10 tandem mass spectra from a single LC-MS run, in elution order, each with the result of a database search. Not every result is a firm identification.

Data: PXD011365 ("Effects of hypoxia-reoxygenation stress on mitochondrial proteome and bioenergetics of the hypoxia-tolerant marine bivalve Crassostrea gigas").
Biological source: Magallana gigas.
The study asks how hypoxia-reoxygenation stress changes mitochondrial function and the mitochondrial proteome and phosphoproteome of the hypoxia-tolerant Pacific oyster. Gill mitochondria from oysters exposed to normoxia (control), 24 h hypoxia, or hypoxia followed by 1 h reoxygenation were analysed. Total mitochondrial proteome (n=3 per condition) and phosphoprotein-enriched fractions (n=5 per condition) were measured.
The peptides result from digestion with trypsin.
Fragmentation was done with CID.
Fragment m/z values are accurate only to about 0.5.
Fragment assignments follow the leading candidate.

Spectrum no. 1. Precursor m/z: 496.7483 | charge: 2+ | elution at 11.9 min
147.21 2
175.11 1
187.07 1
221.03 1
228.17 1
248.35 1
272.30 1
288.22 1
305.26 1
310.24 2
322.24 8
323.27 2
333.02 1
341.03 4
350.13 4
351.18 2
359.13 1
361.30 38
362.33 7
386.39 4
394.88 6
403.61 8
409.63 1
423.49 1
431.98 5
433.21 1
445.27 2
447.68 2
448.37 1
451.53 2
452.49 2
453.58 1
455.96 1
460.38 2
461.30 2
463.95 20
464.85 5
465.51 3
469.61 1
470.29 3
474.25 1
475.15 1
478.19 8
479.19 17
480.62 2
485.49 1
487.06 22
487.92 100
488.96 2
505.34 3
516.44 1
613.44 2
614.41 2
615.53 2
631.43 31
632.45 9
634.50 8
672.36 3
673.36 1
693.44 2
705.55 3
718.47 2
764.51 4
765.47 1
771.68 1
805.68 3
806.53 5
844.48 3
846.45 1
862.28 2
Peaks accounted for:
  361.30 y3
  505.34 y5
  634.50 y6
  705.55 y7
  806.53 y8
  470.29 b5-H2O
  460.38 a5
  487.92 p-H2O(2+)
  362.33 y3 iso1
Best candidate: ADTAEGSLTK (confidence 99%)
Molecular formula: C40H69N11O18; Monoisotopic mass: 991.4822 Da; Intensity explained: 43%; Bonds covered: 5 of 9; Neutral mass: 991.482 Da; Order not shown by the fragments: A1-D2, G6-S7, L8-K10

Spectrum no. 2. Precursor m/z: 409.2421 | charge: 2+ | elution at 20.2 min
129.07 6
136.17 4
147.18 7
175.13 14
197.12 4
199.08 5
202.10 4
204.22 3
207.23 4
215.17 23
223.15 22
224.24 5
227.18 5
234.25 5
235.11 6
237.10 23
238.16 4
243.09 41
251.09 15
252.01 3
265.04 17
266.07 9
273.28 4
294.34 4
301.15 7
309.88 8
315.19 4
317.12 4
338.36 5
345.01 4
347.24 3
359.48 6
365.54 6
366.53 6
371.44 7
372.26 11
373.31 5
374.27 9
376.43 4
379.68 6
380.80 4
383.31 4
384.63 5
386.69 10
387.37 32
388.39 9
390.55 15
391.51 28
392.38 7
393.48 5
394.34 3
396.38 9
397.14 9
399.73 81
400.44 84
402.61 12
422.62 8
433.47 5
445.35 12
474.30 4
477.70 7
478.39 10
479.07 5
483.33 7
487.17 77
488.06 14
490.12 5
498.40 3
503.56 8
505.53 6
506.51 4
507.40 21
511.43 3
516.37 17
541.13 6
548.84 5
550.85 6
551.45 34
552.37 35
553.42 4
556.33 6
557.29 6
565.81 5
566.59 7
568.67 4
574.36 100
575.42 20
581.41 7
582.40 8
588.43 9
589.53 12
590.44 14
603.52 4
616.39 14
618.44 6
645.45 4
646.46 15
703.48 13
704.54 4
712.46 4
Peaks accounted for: -
Best candidate: unidentified
Neutral mass: 816.470 Da

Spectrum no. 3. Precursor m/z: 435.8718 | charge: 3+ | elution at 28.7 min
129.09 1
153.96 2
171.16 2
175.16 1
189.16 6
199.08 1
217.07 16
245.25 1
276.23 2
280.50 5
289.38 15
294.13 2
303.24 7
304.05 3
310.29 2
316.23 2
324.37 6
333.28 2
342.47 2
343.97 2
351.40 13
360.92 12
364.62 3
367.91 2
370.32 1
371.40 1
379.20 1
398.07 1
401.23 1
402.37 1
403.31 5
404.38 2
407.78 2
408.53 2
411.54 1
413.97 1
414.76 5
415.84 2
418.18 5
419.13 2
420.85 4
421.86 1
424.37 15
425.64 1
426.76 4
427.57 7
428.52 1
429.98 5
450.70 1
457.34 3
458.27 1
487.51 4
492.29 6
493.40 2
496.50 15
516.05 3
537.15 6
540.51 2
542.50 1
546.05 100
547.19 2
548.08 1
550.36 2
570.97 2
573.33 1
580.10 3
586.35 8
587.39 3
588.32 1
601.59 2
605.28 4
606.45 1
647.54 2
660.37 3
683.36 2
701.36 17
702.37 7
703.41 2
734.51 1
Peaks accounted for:
  457.34 y3
  586.35 y4
  701.36 y5
  351.40 y5(2+)
  407.78 y6(2+)
  516.05 y8(2+)
  492.29 b4
  605.28 b5
  303.24 b5(2+)
  360.92 b6(2+)
  493.40 b4 iso1
  606.45 b5 iso1
Best candidate: FKSEIDEM(+15.99)YK (confidence 99%)
Molecular formula: C58H88N12O20S; Monoisotopic mass: 1304.5959 Da; Intensity explained: 20%; Bonds covered: 5 of 9; Neutral mass: 1304.594 Da; Order not shown by the fragments: F1-K2, S3-E4, M8-K10

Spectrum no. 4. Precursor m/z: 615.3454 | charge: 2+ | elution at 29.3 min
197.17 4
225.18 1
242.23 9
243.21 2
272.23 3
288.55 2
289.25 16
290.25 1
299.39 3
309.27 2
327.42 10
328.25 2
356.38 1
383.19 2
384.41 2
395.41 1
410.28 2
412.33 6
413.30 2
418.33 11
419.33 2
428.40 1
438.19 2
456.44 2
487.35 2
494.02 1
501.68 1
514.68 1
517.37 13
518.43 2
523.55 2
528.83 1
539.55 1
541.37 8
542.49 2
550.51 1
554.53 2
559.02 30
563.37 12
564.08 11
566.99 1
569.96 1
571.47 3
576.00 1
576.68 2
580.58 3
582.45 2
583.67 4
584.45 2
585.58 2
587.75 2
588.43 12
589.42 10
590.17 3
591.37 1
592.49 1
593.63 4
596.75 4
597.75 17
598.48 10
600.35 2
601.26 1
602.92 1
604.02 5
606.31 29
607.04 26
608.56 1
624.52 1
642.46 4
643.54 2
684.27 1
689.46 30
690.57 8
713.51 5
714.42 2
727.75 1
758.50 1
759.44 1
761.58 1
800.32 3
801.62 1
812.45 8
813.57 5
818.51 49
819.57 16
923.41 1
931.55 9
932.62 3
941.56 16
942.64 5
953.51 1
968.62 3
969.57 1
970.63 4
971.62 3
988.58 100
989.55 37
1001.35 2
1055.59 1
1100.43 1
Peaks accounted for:
  289.25 y2
  418.33 y3
  517.37 y4
  588.43 y5
  689.46 y6
  818.51 y7
  931.55 y8
  988.58 y9
  559.02 y10(2+)
  242.23 b2
  299.39 b3
  412.33 b4
  541.37 b5
  642.46 b6
  713.51 b7
  812.45 b8
  941.56 b9
  272.23 y2-NH3
  970.63 y9-H2O
  384.41 a4
  606.31 p-H2O(2+)
  413.30 b4 iso1
  419.33 y3 iso1
  518.43 y4 iso1
  542.49 b5 iso1
  643.54 b6 iso1
  690.57 y6 iso1
  714.42 b7 iso1
  813.57 b8 iso1
  819.57 y7 iso1
  932.62 y8 iso1
  942.64 b9 iso1
  989.55 y9 iso1
Best candidate: LKGIETAVENR (confidence 99%)
Molecular formula: C52H92N16O18; Monoisotopic mass: 1228.6776 Da; Intensity explained: 68%; Bonds covered: 9 of 10; Neutral mass: 1228.676 Da; Order not shown by the fragments: N10-R11

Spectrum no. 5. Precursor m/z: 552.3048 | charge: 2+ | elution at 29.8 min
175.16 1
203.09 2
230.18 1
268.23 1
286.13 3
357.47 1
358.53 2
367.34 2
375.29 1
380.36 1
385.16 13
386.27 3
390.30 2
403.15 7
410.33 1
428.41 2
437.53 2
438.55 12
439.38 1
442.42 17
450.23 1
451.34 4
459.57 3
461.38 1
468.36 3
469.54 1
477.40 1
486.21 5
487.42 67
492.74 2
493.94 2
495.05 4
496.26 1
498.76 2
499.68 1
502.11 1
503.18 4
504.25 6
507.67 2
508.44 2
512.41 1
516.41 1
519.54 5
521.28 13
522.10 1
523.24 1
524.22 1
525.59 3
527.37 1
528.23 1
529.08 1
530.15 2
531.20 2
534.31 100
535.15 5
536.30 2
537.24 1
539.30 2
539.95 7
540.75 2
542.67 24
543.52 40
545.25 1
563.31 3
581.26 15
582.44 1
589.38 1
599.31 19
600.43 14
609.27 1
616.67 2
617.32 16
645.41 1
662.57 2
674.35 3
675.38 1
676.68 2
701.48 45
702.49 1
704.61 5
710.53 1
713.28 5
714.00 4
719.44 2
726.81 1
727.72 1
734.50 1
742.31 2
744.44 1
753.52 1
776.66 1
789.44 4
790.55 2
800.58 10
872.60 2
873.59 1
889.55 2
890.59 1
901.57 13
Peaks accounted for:
  487.42 y4
  701.48 y6
  800.58 y7
  901.57 y8
  451.34 y8(2+)
  203.09 b2
  403.15 b4
  504.25 b5
  617.32 b6
  442.42 y8-H2O(2+)
  286.13 b3-H2O
  385.16 b4-H2O
  486.21 b5-H2O
  599.31 b6-H2O
  543.52 p-H2O(2+)
  386.27 b4-H2O iso1
  702.49 y6 iso1
Best candidate: TTTVTIPNTR (confidence 99%)
Molecular formula: C46H82N14O17; Monoisotopic mass: 1102.5982 Da; Intensity explained: 46%; Bonds covered: 5 of 9; Neutral mass: 1102.595 Da; Order not shown by the fragments: P7-R10

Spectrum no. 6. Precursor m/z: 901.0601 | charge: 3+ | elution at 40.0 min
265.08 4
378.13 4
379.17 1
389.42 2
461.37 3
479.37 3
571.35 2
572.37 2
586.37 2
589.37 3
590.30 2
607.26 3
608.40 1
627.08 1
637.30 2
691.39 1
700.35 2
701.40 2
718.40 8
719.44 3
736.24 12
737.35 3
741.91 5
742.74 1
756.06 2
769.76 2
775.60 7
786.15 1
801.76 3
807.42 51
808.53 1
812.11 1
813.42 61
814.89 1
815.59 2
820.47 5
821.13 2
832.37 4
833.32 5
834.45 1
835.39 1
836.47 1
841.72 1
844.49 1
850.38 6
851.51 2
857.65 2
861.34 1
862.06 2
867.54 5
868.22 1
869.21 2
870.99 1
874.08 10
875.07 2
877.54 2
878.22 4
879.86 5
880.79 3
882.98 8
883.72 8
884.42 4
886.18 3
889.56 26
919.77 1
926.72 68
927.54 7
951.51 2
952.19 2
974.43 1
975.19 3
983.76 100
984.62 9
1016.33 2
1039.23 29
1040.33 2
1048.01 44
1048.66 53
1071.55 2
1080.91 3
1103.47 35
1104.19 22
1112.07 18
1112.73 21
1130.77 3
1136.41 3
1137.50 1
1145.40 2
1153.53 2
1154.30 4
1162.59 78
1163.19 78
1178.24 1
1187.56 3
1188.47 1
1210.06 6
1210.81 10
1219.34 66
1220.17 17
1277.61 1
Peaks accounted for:
  820.47 y13(2+)
  926.72 y15(2+)
  983.76 y16(2+)
  1048.01 y17(2+)
  1112.07 y18(2+)
  1162.59 y19(2+)
  1219.34 y20(2+)
  813.42 y20(3+)
  265.08 b2
  378.13 b3
  479.37 b4
  607.26 b5
  736.24 b6
  850.38 b7
  1039.23 y17-H2O(2+)
  589.37 b5-H2O
  718.40 b6-H2O
  832.37 b7-H2O
  833.32 b7-NH3
  379.17 b3 iso1
  608.40 b5 iso1
  719.44 b6-H2O iso1
  737.35 b6 iso1
  834.45 b7-NH3 iso1
  851.51 b7 iso1
Best candidate: TYLTQENPDEEEDEEIEQM(+15.99)KSK (confidence 99%)
Molecular formula: C111H173N27O49S; Monoisotopic mass: 2700.1596 Da; Intensity explained: 52%; Bonds covered: 7 of 21; Neutral mass: 2700.158 Da; Order not shown by the fragments: T1-Y2, P8-D9, E10-K22

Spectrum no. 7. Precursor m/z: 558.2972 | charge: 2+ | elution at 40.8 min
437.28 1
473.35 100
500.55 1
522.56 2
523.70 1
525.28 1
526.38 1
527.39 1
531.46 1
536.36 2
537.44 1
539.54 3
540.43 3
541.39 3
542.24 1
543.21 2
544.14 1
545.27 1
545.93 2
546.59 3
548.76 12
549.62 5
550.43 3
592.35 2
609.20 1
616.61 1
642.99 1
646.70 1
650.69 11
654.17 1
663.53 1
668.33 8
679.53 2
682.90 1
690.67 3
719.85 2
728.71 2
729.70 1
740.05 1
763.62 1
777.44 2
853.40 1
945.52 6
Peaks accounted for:
  777.44 y6
  945.52 y8
  473.35 y8(2+)
Best candidate: AVPANILM(+15.99)DR (confidence 99%)
Molecular formula: C47H82N14O15S; Monoisotopic mass: 1114.5805 Da; Intensity explained: 53%; Bonds covered: 2 of 9; Neutral mass: 1114.580 Da; Order not shown by the fragments: A1-V2, P3-A4, N5-R10

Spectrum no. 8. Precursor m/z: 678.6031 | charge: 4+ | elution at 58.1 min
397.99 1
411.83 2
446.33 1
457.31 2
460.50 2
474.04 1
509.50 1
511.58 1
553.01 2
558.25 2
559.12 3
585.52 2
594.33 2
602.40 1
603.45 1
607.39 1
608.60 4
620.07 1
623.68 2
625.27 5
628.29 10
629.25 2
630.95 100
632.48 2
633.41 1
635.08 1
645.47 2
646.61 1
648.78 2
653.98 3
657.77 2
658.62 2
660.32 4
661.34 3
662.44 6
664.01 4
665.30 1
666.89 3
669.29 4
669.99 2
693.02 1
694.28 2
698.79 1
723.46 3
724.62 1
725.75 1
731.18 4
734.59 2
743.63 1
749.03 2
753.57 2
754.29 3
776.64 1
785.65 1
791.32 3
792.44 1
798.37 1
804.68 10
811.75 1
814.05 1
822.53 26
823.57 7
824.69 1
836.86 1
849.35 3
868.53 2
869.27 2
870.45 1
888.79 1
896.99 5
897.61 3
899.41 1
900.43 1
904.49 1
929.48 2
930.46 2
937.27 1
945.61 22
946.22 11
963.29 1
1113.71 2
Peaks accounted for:
  731.18 y14(2+)
  804.68 y15(2+)
  868.53 y16(2+)
  896.99 y17(2+)
  945.61 y18(2+)
  630.95 y18(3+)
  723.46 b7
  822.53 b8
  411.83 b8(2+)
  553.01 b11(2+)
  749.03 b14(2+)
  724.62 b7 iso1
  823.57 b8 iso1
Best candidate: KPLTAPDVPGQFNMVVAATDSGRPSR (confidence 99%)
Molecular formula: C117H191N35O37S; Monoisotopic mass: 2710.3861 Da; Intensity explained: 56%; Bonds covered: 7 of 25; Protein: Protocadherin Fat 4 (CGI_10011029, K1QB61); Neutral mass: 2710.383 Da; Order not shown by the fragments: K1-D7, N13-M14, V15-R26

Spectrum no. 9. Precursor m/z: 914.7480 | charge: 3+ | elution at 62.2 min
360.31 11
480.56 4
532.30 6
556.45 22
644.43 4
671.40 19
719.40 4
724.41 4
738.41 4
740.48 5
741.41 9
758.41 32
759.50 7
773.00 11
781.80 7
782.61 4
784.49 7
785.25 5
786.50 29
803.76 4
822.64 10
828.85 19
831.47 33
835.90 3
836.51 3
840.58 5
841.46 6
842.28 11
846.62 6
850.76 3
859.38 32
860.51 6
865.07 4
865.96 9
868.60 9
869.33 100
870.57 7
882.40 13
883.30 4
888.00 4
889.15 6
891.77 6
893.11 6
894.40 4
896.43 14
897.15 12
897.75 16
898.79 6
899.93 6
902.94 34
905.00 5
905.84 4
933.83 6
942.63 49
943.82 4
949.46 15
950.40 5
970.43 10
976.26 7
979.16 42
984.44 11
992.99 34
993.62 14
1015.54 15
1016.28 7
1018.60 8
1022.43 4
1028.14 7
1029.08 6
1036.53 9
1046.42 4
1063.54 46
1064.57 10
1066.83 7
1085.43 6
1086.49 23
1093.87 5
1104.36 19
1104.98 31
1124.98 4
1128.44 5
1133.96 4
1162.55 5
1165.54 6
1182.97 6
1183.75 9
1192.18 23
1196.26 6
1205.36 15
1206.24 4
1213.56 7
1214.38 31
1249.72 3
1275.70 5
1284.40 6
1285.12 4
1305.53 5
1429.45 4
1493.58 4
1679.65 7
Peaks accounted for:
  360.31 y3
  556.45 y5
  671.40 y6
  786.50 y7
  949.46 y8
  1063.54 y9
  532.30 y9(2+)
  1162.55 y10
  1249.72 y11
  719.40 y13(2+)
  836.51 y15(2+)
  942.63 y17(2+)
  992.99 y18(2+)
  1165.54 y21(2+)
  1214.38 y22(2+)
  758.41 b7
  859.38 b8
  1305.53 b12
  840.58 b16(2+)
  897.75 b17(2+)
  979.16 b18(2+)
  1036.53 b19(2+)
  1192.18 b22(2+)
  740.48 b7-H2O
  741.41 b7-NH3
  841.46 b8-H2O
  738.41 b14-H2O(2+)
  831.47 b16-H2O(2+) or a8
  984.44 y18-NH3(2+) or y18-H2O(2+)
  759.50 b7 iso1
  860.51 b8 iso1
  950.40 y8 iso1
  1064.57 y9 iso1
Best candidate: NSNPPTFTPDSFSTSVNYDDPVGQR (confidence 99%)
Molecular formula: C118H172N32O44; Monoisotopic mass: 2741.2205 Da; Intensity explained: 46%; Bonds covered: 14 of 24; Protein: Protocadherin Fat 4 (CGI_10011029, K1QB61); Neutral mass: 2741.222 Da; Order not shown by the fragments: N1-N3, P5-F7, P9-D10, S11-F12, S13-T14, P21-V22, G23-R25

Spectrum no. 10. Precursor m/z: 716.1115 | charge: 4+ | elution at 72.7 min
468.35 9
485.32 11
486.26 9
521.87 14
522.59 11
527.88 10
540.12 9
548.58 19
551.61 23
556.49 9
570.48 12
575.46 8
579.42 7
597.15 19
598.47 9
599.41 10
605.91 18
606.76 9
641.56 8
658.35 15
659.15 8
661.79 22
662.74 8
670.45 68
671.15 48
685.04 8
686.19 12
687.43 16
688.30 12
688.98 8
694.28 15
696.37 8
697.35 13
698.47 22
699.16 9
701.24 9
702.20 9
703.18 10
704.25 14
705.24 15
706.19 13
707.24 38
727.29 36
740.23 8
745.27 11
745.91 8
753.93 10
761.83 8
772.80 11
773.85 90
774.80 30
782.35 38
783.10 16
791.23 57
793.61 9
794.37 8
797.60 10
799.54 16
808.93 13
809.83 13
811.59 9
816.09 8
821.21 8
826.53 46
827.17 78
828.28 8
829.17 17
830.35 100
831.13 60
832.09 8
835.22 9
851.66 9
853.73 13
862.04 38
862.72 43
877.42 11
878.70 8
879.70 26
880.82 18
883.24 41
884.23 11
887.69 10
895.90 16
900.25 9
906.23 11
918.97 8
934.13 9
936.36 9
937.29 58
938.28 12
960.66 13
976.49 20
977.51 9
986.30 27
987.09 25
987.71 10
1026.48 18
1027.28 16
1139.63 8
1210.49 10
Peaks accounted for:
  670.45 y12(2+)
  727.29 y13(2+)
  791.23 y14(2+)
  862.04 y16(2+)
  685.04 y19(3+)
  1139.63 b10
  570.48 b10(2+)
  641.56 b12(2+)
  761.83 b14(2+)
  605.91 b11(2+) or y11(2+)
  705.24 b13(2+) or b6-H2O
  826.53 y15(2+) or b15(2+)
  1026.48 b9 or y19(2+)
  1210.49 b11 or y11
Best candidate: SKYSQESTDLAAQLEDAEHRIGALTK (confidence 99%)
Molecular formula: C121H197N35O45; Monoisotopic mass: 2860.4203 Da; Intensity explained: 19%; Bonds covered: 5 of 25; Protein: Paramyosin (CGI_10025110, K1R1B3); Neutral mass: 2860.417 Da; Order not shown by the fragments: S1-S7, T8-L10, E15-K26